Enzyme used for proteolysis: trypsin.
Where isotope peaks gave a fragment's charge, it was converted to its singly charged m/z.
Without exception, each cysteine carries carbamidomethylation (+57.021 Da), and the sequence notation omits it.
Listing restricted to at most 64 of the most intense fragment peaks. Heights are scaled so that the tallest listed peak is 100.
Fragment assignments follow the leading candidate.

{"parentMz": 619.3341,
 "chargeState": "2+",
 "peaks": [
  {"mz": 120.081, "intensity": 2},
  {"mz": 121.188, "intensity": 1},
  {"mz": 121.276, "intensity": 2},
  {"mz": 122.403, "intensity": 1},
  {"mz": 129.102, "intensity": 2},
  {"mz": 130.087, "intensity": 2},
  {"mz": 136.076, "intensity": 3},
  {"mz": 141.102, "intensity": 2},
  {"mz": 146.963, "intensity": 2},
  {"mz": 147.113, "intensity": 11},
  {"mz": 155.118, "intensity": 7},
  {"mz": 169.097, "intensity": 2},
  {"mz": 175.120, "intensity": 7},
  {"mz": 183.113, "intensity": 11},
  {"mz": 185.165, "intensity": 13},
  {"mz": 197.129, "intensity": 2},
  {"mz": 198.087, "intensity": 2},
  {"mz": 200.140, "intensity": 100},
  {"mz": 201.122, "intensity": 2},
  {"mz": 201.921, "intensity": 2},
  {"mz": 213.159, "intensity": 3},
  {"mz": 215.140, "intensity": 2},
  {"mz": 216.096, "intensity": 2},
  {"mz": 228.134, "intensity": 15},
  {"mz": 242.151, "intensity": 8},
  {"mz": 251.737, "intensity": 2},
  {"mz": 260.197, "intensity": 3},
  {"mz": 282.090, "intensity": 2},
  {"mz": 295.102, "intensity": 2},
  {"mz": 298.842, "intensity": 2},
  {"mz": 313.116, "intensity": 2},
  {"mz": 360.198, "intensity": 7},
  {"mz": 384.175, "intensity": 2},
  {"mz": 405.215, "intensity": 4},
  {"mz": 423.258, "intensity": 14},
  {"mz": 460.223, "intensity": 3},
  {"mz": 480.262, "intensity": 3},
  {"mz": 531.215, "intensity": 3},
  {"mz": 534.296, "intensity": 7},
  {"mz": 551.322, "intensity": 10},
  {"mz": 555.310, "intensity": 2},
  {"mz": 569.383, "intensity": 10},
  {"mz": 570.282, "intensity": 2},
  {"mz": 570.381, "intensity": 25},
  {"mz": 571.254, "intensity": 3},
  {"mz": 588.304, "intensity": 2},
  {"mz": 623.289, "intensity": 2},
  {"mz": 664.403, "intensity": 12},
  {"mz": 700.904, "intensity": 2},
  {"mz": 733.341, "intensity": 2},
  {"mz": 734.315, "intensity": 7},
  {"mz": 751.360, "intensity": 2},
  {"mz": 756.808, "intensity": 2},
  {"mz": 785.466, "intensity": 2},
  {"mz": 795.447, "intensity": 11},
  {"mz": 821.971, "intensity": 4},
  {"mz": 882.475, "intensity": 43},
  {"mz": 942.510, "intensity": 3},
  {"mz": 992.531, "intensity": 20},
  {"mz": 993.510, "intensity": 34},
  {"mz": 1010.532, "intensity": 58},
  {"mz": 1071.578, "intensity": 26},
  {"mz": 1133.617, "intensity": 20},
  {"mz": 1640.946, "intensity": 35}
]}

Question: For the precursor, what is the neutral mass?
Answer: First m/z − 1.00728, then × 2: 1236.654 Da.

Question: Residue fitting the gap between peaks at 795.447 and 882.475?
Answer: The separation is 87.028, consistent with serine (S) at residue mass 87.032.

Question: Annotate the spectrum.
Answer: 147.113 (y1) | 260.197 (y2) | 423.258 (y3) | 551.322 (y4) | 664.403 (y5) | 795.447 (y6) | 882.475 (y7) | 1010.532 (y8) | 228.134 (b2) | 129.102 (y1-H2O) | 130.087 (y1-NH3) | 534.296 (y4-NH3) | 992.531 (y8-H2O) | 993.510 (y8-NH3) | 200.140 (a2) | 198.087 (int QS-H2O) | 216.096 (int QS) | 242.151 (int IQ) | 405.215 (int LQY) | 460.223 (int IQSM) | 136.076 (immonium Y)

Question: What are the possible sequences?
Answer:
1) NIQSMLQYIK: 99%

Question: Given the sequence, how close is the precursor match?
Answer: With a calculated m/z of 619.3341, the error comes to 0.0 ppm.

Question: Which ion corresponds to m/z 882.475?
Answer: It is y7 at m/z 882.475: the last 7 residues (SMLQYIK), charge 1+.